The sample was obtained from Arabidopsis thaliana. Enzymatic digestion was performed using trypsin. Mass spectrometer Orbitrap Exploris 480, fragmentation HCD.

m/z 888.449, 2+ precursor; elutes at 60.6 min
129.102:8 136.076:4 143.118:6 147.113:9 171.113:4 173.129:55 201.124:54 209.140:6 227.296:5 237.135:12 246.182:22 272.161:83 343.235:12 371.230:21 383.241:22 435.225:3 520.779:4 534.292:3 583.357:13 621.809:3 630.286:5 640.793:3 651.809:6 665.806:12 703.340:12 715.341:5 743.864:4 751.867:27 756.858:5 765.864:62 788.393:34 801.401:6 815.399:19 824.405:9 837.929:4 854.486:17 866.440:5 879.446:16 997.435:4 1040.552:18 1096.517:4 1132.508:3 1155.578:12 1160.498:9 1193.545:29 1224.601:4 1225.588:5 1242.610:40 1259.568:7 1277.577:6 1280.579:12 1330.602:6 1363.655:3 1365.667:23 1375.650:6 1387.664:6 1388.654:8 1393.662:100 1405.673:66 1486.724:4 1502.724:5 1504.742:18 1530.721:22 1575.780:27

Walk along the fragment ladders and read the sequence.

The precursor has m/z 888.449 and charge 2+, which gives a neutral mass of 1774.883 Da.

The y ions, taken from the C-terminus, build up from water plus a proton (19.018):
y1 147.113: +128.095 = K
y2 246.182: +99.069 = V
y3 383.241: +137.059 = H
y5 583.357: +200.116 = perhaps L/I + S, or T + V (order unknown)
y7 854.486: +271.129 = perhaps D + R (order unknown)
y 1040.552: +186.066 = perhaps W, or A + D, or E + G (order unknown)
y 1155.578: +115.026 = D
y 1242.610: +87.032 = S
y 1405.673: +163.063 = Y
y 1504.742: +99.069 = V
y 1575.780: +71.038 = A
Difference between MH+ and the last y ion: 200.11 = perhaps L/I + S, or T + V (order unknown)

Here is the b series, read from the N-terminus and starting from a proton (1.007):
b2 201.124: +200.117 = perhaps L/I + S, or T + V (order unknown)
b3 272.161: +71.037 = A
b4 371.230: +99.069 = V
b5 534.292: +163.062 = Y
b 1193.545: +659.253 = a gap (residues unknown)
b 1280.579: +87.034 = S
b 1393.662: +113.083 = L/I
b 1530.721: +137.059 = H
End of the b ladder to MH+ - H2O: 227.16 = perhaps K + V (order unknown)

These singly charged ions give only part of the sequence: <gap 200.117>AVYSD<gap 186.066><gap 271.129>SLHVK. Each L may be isoleucine.

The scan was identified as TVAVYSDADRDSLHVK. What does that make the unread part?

200.117 = TV (calculated 200.116)
186.066 = AD (calculated 186.064)
271.129 = RD (calculated 271.128)
Whole peptide: calculated 1774.885 Da, measured 1774.883.

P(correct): 0.99
Ions assigned: 147.113: y_1, 246.182: y_2, 383.241: y_3, 583.357: y_5, 854.486: y_7, 1040.552: y_9, 520.779: y_9++, 1155.578: y_10, 1242.610: y_11, 621.809: y_11++, 1405.673: y_12, 703.340: y_12++, 1504.742: y_13, 1575.780: y_14, 788.393: y_14++, 837.929: y_15++, 201.124: b_2, 272.161: b_3, 371.230: b_4, 534.292: b_5, 1193.545: b_11, 1280.579: b_12, 640.793: b_12++, 1393.662: b_13, 1530.721: b_14, 765.864: b_14++, 815.399: b_15++, 129.102: y_1-H2O, 1224.601: y_11-H2O, 1225.588: y_11-NH3, 1387.664: y_12-H2O, 1388.654: y_12-NH3, 1486.724: y_13-H2O, 743.864: y_13-H2O++, 1375.650: b_13-H2O, 756.858: b_14-H2O++, 173.129: a_2, 343.235: a_4, 1365.667: a_13, 1502.724: a_14, 879.446: precursor-H2O++, 143.118: internal VA-CO, 171.113: internal VA, 209.140: internal HV-CO, 237.135: internal HV, 136.076: immonium Y